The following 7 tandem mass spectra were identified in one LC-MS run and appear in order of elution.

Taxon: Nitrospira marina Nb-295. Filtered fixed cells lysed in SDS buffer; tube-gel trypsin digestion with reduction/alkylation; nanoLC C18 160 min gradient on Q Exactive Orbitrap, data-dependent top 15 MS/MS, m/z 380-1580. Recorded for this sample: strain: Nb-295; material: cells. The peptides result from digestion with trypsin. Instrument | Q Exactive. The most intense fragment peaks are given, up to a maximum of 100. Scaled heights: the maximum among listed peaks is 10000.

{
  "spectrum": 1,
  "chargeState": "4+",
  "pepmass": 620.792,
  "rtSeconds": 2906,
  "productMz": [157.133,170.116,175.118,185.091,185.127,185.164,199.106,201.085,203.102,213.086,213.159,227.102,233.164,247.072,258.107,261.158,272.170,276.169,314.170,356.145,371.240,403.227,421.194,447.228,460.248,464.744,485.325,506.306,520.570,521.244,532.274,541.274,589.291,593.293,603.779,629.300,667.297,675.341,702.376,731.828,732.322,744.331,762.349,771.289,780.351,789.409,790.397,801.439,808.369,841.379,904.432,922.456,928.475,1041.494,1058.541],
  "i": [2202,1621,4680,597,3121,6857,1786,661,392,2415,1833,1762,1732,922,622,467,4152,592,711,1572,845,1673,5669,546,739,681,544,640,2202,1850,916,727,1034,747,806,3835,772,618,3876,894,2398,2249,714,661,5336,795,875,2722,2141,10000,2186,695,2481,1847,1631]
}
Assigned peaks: y1 175.118, int. EAG 258.107, b2 276.169, int. PEE 356.145, y3 403.227, y12(3+) 520.570, y8(2+) 521.244, y4 532.274, y10(2+) 667.297, y11(2+) 731.828, int. PEEYHD 771.289, y12(2+) 780.351, y6 789.409, b7 808.369, y7 904.432, y8 1041.494
Leading candidate: FKQM(+15.99)EAGLPEEYHDEKELDR
How sure: 99%
Elemental formula: C107H162N28O38S; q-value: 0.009; Residues the ladder does not order: F1-K2, Q3-G7, E11-Y12, E15-K16, L18-D19

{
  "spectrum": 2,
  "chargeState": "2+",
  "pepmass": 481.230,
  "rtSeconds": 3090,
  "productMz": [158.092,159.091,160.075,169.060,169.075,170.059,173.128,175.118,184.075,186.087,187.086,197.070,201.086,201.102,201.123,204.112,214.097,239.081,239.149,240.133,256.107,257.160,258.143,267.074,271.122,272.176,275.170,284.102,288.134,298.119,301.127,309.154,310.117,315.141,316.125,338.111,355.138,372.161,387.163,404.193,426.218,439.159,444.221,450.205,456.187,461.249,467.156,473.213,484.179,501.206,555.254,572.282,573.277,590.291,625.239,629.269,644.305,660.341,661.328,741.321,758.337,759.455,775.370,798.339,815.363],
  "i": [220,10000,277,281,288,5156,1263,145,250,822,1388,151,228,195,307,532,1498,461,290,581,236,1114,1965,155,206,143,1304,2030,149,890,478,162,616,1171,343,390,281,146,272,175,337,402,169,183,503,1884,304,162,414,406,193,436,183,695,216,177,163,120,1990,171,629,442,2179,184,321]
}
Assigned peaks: int. NA-28 158.092, immonium W 159.091, int. NA 186.087, int. AE 201.086, y2-18 257.160, y2-17 258.143, y2 275.170, b2-17 284.102, int. EW-28 288.134, int. EW-18 298.119, b2 301.127, int. EW 316.125, b3-17 355.138, b3 372.161, int. AEW 387.163, y3-17 444.221, y3 461.249, a4 473.213, b4-17 484.179, b4 501.206, y4-18 572.282, y4 590.291, y5-17 644.305, y5 661.328, y6-17 758.337, y6 775.370
Leading candidate: WNAEWQK
How sure: 99%
Elemental formula: C45H60N12O12; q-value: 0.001; Residues the ladder does not order: Q6-K7

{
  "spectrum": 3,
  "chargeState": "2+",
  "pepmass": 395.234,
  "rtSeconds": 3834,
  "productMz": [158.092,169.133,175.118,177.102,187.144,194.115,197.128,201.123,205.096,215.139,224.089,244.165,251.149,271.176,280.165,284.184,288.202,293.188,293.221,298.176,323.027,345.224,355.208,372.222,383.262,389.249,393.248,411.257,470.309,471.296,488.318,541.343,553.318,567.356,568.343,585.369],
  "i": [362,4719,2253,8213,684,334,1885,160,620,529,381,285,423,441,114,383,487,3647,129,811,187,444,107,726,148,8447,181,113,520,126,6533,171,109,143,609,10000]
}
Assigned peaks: y1-17 158.092, int. PV-28 169.133, y1 175.118, a2 177.102, int. TI-28 187.144, int. PV 197.128, int. VT 201.123, b2 205.096, int. TI 215.139, y2-17 271.176, int. PVT-18 280.165, y5-18(2+) 284.184, y2 288.202, y5(2+) 293.188, int. PVT 298.176, y3-17 372.222, y3 389.249, int. PVTI 411.257, y4-18 470.309, y4 488.318, y5-18 567.356, y5-17 568.343, y5 585.369
Leading candidate: GFPVTIR
How sure: 90%
Elemental formula: C37H60N10O9; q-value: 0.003; Residues the ladder does not order: G1-F2

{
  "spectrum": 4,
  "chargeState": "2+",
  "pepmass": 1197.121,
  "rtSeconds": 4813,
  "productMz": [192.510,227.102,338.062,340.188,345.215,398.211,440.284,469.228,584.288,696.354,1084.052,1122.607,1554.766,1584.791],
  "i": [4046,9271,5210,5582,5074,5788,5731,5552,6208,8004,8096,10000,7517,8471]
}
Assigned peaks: int. PE 227.102, y3 398.211, int. PEIE 469.228, y4 584.288, b6 696.354, y9 1122.607, y13 1584.791
Leading candidate: INPEIEINPNHPNLTIWHNK
How sure: 90%
Elemental formula: C108H165N31O31; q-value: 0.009; Residues the ladder does not order: I1-E6, N8-H11, P12-I16, H18-K20

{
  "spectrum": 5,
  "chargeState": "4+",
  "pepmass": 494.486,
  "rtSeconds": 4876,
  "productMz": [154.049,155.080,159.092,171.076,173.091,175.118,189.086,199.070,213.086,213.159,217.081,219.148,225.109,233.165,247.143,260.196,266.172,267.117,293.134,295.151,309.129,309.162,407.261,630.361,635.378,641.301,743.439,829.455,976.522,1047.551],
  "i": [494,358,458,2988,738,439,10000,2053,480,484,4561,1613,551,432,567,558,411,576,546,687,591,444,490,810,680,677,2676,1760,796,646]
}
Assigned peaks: a2 189.086, b2-18 199.070, b2 217.081, y2 260.196, y3 407.261, y5 635.378, y7 829.455, y8 976.522, y9 1047.551
Leading candidate: DTSEAETGHAFGHLDFLK
How sure: 90%
Elemental formula: C87H127N23O30; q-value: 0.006; Residues the ladder does not order: D1-T2, S3-H9, G12-H13, L14-D15, L17-K18

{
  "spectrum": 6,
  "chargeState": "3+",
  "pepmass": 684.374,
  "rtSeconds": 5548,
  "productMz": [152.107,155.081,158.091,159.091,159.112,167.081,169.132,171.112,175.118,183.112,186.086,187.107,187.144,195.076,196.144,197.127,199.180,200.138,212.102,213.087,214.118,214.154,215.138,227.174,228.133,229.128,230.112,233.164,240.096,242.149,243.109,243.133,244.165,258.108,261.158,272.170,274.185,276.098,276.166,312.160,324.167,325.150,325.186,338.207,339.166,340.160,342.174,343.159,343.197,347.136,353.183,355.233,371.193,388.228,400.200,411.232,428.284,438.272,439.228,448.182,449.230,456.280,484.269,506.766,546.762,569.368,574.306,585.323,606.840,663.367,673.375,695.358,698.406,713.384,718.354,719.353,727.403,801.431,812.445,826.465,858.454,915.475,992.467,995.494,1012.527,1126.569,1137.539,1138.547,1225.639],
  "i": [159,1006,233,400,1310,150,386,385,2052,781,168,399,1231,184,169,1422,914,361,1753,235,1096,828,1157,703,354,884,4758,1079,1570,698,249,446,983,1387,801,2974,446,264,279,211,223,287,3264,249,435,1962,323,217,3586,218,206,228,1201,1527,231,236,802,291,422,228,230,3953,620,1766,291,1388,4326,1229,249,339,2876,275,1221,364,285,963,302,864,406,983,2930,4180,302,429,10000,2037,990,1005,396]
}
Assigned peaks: int. PG 155.081, y1-17 158.091, immonium W 159.091, y1 175.118, int. GQ 186.086, a2 187.144, b2-18 197.127, int. LI-28 199.180, int. QV-28 200.138, int. NP 212.102, int. VN 214.118, int. QL-28 214.154, b2 215.138, int. LI 227.174, int. QV 228.133, int. TQ 230.112, int. EQ-18 240.096, int. QL 242.149, int. GGQ 243.109, int. IE 243.133, int. EQ 258.108, y2 274.185, b3-18 325.186, int. PGGQ 340.160, int. QVN 342.174, b3 343.197, int. IEQ-18 353.183, int. QLI 355.233, int. IEQ 371.193, y3 388.228, a4 428.284, b4-18 438.272, int. QVNP 439.228, b4 456.280, y9(2+) 506.766, b5 569.368, y4 574.306, y5 673.375, b6 698.406, y6 801.431, b7 826.465, y7 858.454, y8 915.475, y9-17 995.494, y9 1012.527, y10 1126.569, y11 1225.639
Leading candidate: ITQLIEQVNPGGQVWNVR
How sure: 99%
Elemental formula: C91H147N27O27; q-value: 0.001; Residues the ladder does not order: I1-T2

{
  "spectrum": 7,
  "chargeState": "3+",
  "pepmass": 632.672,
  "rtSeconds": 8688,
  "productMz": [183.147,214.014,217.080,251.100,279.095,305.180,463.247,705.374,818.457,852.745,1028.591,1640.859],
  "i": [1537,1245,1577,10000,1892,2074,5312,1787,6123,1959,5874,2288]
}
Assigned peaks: int. TD 217.080, a2 251.100, b2 279.095, y3 305.180, y5 463.247, y7 705.374, y8 818.457, y10 1028.591
Leading candidate: DYLTDLFPILEIGTSAK
How sure: 90%
Elemental formula: C88H138N18O28; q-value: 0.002; Residues the ladder does not order: D1-Y2, L3-F7, P8-I9, E11-I12, G13-T14, S15-K17